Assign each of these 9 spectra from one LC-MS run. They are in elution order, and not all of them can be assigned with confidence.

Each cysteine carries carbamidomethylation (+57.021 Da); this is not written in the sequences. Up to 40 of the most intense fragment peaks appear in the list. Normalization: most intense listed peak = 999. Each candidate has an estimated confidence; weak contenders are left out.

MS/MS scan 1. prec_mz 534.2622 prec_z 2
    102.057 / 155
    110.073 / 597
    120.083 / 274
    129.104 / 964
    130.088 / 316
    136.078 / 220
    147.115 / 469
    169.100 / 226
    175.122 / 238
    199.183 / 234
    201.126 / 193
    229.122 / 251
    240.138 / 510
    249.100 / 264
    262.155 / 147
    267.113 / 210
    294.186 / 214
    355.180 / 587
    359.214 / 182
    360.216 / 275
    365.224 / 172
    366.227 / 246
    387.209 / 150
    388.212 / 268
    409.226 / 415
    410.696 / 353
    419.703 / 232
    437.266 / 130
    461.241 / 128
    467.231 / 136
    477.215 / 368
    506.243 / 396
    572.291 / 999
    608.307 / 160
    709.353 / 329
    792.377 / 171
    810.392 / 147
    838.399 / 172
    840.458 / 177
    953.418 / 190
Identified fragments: 175.122 -> y1 +R, 262.155 -> y2 +S, 409.226 -> y3 +F, 572.291 -> y4 +Y, 709.353 -> y5 +H, 355.180 -> y5(2+), 838.399 -> y6 +E, 419.703 -> y6(2+), 953.418 -> y7 +D, 477.215 -> y7(2+), 229.122 -> b2 +LD, 410.696 -> y6-18(2+), 201.126 -> a2, 249.100 -> internal EH-18, 267.113 -> internal EH, 102.057 -> immonium E, 110.073 -> immonium H, 120.083 -> immonium F, 136.078 -> immonium Y
Peptide call: LDEHYFSR isolated at M+1 (prob. 99%)

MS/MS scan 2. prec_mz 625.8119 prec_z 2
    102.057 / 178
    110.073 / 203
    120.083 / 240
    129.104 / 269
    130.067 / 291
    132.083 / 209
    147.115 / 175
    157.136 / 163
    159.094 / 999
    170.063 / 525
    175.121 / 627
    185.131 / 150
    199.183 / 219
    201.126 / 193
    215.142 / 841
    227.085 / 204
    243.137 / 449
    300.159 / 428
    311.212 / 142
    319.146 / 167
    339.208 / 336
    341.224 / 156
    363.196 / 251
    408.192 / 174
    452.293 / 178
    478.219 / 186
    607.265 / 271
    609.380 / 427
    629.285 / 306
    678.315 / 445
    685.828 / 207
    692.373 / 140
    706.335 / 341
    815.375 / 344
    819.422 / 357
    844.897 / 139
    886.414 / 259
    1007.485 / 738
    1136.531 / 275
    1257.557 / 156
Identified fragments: 147.115 -> y1 +K, 363.196 -> y3 +SE, 478.219 -> y4 +D, 607.265 -> y5 +E, 706.335 -> y6 +V, 819.422 -> y7 +L, 1007.485 -> y9 +GM, 1136.531 -> y10 +E, 243.137 -> b2 +IE, 300.159 -> b3 +G, 129.104 -> y1-18, 215.142 -> a2, 102.057 -> immonium E
Peptide call: IEGMLVEDSEK isolated at M+1 (prob. 99%)

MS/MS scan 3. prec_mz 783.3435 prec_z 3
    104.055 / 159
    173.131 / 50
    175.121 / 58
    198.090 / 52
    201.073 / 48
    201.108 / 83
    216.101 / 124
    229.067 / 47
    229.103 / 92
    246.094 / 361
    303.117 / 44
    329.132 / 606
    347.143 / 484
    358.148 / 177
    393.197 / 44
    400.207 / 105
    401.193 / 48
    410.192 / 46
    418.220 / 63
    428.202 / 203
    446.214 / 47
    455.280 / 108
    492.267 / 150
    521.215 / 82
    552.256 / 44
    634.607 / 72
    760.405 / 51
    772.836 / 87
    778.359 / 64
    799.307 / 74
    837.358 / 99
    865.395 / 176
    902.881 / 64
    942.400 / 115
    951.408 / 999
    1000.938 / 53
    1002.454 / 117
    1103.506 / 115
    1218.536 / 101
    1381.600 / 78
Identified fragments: 175.121 -> y1 +R, 393.197 -> y3 +MS, 492.267 -> y4 +V, 778.359 -> y7 +NGD, 865.395 -> y8 +S, 1002.454 -> y9 +H, 1103.506 -> y10 +T, 552.256 -> y10(2+), 1218.536 -> y11 +D, 1381.600 -> y12 +Y, 772.836 -> y13(2+) +Y, 837.358 -> y14(2+) +E, 902.881 -> y15(2+) +M, 951.408 -> y16(2+) +P, 1000.938 -> y17(2+) +V, 246.094 -> b2 +MN, 347.143 -> b3 +T, 446.214 -> b4 +V, 942.400 -> y16-18(2+), 229.067 -> b2-17, 329.132 -> b3-18, 428.202 -> b4-18, 418.220 -> a4, 198.090 -> internal NT-18, 201.108 -> internal PM-28, 216.101 -> internal NT, 229.103 -> internal PM, 358.148 -> internal PME, 521.215 -> internal PMEY, 799.307 -> internal PMEYYD, 104.055 -> immonium M
Peptide call: MNTVPMEYYDTHSNGDVMSR isolated at M+1 (prob. 99%)

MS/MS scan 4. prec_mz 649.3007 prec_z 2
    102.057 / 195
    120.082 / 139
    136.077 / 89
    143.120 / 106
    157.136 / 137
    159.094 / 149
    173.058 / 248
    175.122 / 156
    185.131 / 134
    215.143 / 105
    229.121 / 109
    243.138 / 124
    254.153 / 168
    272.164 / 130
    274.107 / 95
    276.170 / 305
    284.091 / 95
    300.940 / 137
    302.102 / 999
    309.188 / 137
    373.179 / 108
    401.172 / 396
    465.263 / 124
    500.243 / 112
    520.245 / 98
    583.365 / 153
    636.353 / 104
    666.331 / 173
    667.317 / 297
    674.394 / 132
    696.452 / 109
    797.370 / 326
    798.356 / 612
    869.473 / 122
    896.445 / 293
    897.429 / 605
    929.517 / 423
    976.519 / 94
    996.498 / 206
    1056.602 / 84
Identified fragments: 175.122 -> y1 +R, 276.170 -> y2 +T, 520.245 -> y4 +EN(deam), 667.317 -> y5 +F, 798.356 -> y6 +M, 897.429 -> y7 +V, 996.498 -> y8 +V, 173.058 -> b2 +DG, 302.102 -> b3 +E, 401.172 -> b4 +V, 500.243 -> b5 +V, 284.091 -> b3-18, 274.107 -> a3, 373.179 -> a4, 229.121 -> internal EV, 102.057 -> immonium E, 120.082 -> immonium F
Peptide call: DGEVVMFEN(deam)TR (prob. 98%)

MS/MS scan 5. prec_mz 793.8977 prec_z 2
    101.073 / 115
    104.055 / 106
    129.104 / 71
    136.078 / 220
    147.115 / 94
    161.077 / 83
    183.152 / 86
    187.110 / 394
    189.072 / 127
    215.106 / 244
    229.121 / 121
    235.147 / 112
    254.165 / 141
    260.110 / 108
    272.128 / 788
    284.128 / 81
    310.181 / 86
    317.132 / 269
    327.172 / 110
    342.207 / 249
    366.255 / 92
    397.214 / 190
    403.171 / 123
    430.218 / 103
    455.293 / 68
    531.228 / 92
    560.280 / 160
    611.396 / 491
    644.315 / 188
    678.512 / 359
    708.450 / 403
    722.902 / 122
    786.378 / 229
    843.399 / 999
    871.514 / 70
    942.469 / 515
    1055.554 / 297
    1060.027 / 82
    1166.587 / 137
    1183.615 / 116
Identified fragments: 147.115 -> y1 +K, 310.181 -> y2 +Y, 397.214 -> y3 +S, 560.280 -> y4 +Y, 786.378 -> y6 +PE, 843.399 -> y7 +G, 942.469 -> y8 +V, 1055.554 -> y9 +L, 1183.615 -> y10 +Q, 215.106 -> b2 +DV, 272.128 -> b3 +G, 403.171 -> b4 +M, 531.228 -> b5 +Q, 644.315 -> b6 +L, 129.104 -> y1-18, 1166.587 -> y10-17, 187.110 -> a2, 161.077 -> internal GM-28, 189.072 -> internal GM, 260.110 -> internal MQ, 284.128 -> internal GPE, 317.132 -> internal GMQ, 430.218 -> internal GMQL, 101.073 -> immonium Q, 104.055 -> immonium M, 136.078 -> immonium Y
Peptide call: DVGMQLVGPEYSYK isolated at M+1 (prob. 99%)

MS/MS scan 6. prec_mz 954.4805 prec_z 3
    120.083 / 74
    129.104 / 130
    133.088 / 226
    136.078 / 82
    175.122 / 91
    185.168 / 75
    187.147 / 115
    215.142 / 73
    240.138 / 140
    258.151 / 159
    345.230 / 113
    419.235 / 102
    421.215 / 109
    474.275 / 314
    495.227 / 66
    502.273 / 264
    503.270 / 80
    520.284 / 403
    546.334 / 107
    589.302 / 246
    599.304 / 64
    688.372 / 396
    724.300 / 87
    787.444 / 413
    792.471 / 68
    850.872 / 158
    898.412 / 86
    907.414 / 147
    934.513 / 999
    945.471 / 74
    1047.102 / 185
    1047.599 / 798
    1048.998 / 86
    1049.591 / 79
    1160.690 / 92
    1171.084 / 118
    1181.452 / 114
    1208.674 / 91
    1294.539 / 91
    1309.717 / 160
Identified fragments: 175.122 -> y1 +R, 345.230 -> y3 +GL, 474.275 -> y4 +E, 589.302 -> y5 +D, 688.372 -> y6 +V, 787.444 -> y7 +V, 934.513 -> y8 +F, 1047.599 -> y9 +I, 1160.690 -> y10 +I, 1171.084 -> y25(2+), 258.151 -> b2 +EK, 421.215 -> b3 +Y, 520.284 -> b4 +V, 850.872 -> b19(2+), 907.414 -> b20(2+) +I, 240.138 -> b2-18, 502.273 -> b4-18, 898.412 -> b20-18(2+), 495.227 -> internal PDGGPA, 120.083 -> immonium F, 136.078 -> immonium Y
Peptide call: EKYVPDGGPAGGDGGN(deam)GGNIIFVVDEGLR isolated at M+1 (prob. 80%); or EKYVPDGGPAGGDGGNGGN(deam)IIFVVDEGLR isolated at M+1 (prob. 10%)
Protein: GTPase Obg (obgE, A0A2R7ZZN9)

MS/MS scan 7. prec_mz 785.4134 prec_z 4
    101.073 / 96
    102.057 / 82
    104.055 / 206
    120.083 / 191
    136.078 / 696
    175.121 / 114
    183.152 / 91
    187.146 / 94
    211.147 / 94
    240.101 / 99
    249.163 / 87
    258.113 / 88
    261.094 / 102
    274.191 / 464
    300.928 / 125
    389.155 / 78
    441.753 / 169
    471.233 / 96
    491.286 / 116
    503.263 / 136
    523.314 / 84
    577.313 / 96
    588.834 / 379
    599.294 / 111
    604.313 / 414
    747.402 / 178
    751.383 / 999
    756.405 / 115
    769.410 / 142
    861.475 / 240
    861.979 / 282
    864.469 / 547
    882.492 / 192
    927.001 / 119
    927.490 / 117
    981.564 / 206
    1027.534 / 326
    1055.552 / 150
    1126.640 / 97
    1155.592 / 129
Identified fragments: 175.121 -> y1 +R, 274.191 -> y2 +V, 503.263 -> y4 +ND, 604.313 -> y5 +T, 751.383 -> y6 +F, 864.469 -> y7 +I, 1027.534 -> y8 +Y, 1155.592 -> y9 +Q, 769.410 -> b7, 882.492 -> b8 +L, 441.753 -> b8(2+), 981.564 -> b9 +V, 491.286 -> b9(2+), 577.313 -> b11(2+) +N(deam)G, 756.405 -> b15(2+), 861.475 -> b17(2+) +PL, 927.001 -> b18(2+) +M, 1055.552 -> b20(2+) +EQ, 747.402 -> b15-18(2+), 183.152 -> internal PL-28, 211.147 -> internal PL, 240.101 -> internal EQ-18, 258.113 -> internal EQ, 261.094 -> internal ME, 389.155 -> internal MEQ, 471.233 -> internal PLME, 599.294 -> internal PLMEQ, 101.073 -> immonium Q, 102.057 -> immonium E, 104.055 -> immonium M, 120.083 -> immonium F, 136.078 -> immonium Y, 861.979 -> b17(2+) iso1
Peptide call: KGDHFALLVN(deam)GLGSTPLMEQYIFTNDVR isolated at M+2 (prob. 90%)
Protein: DhaKLM operon coactivator DhaQ (CKN69_02455, A0A4R9CMS6)

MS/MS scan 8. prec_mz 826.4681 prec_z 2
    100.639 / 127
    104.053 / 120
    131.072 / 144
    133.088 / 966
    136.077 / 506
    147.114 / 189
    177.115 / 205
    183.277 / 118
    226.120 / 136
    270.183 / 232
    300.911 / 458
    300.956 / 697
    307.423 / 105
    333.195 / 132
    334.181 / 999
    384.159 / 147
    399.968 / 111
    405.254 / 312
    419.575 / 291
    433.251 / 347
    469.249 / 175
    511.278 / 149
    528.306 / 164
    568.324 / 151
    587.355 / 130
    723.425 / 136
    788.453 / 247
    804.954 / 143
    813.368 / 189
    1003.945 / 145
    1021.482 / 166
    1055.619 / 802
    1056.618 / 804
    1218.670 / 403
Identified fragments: 147.114 -> y1 +K, 333.195 -> y2 +W, 788.453 -> y6, 1055.619 -> y9 +PGI, 528.306 -> y9(2+), 1218.670 -> y10 +Y, 334.181 -> b3 +YGL, 433.251 -> b4 +V, 405.254 -> a4, 270.183 -> internal GLV, 136.077 -> immonium Y, 1056.618 -> y9 iso1
Peptide call: YGLVYPGIGWIVWK isolated at M+1 (prob. 90%)

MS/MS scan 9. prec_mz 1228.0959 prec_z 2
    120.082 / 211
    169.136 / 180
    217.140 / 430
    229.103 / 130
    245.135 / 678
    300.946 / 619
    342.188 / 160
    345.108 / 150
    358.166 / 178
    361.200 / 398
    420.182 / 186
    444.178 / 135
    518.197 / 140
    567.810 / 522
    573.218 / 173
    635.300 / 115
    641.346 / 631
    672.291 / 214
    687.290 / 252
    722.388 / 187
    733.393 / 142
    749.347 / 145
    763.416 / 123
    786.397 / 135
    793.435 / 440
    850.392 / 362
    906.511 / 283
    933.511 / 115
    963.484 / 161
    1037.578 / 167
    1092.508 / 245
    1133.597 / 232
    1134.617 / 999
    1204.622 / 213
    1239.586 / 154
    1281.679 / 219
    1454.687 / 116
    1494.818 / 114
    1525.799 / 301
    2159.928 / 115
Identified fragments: 635.300 -> y5, 749.347 -> y6 +N, 850.392 -> y7 +T, 963.484 -> y8 +I, 1092.508 -> y9 +E, 1239.586 -> y10 +F, 358.166 -> b3 +EDI, 687.290 -> b6 +AEE, 786.397 -> y7-64, 120.082 -> immonium F
Peptide call: EDIAEEINSTLFEITNANM(ox)QR isolated at M+1 (prob. 90%)
Protein: 3'-5' exonuclease (CKN69_08465, A0A5F0MEL2)

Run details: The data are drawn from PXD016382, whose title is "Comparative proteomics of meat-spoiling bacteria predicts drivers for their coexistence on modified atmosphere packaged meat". Conditions of this sample: material: bacterial cells; medium: meat simulation medium; time: exponential growth phase. Cleavage enzyme: trypsin. Setup: Q Exactive HF-X, HCD.